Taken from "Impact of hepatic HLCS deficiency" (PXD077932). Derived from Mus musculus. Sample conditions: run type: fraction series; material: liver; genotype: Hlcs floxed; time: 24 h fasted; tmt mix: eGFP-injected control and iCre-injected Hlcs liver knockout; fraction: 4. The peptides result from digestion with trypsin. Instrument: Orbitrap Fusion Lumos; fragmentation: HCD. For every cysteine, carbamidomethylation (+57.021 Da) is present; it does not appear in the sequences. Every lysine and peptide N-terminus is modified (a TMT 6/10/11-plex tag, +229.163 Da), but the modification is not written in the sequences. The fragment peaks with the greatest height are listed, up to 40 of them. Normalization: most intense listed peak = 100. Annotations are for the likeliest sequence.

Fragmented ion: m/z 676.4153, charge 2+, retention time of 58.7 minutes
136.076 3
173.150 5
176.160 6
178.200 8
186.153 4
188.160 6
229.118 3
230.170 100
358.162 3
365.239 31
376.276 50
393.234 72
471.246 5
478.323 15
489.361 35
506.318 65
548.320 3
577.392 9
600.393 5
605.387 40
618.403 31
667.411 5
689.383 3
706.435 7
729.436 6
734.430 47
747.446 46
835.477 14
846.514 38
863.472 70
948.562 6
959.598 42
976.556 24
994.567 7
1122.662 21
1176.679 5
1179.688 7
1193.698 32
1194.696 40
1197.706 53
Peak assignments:
y(1)	376.276
y(2)	489.361
y(3)	618.403
y(4)	747.446
y(5)	846.514
y(6)	959.598
b(1)	393.234
b(2)	506.318
b(3)	605.387
b(4)	734.430
b(5)	863.472
b(6)	976.556
y(3)-18	600.393
y(4)-18	729.436
a(1)	365.239
a(2)	478.323
a(3)	577.392
a(4)	706.435
a(5)	835.477
a(6)	948.562
parent-18(2+)	667.411
int VE	229.118
int VEE	358.162
int LVEE	471.246
Y immonium	136.076
cleaved tag	230.170
Proposed peptide: YLVEEIK
Confidence: 99%
Alternatives: none
Modified residues: only the fixed ones
Calculated monoisotopic mass: 1350.8164 Da
Matched intensity: 79%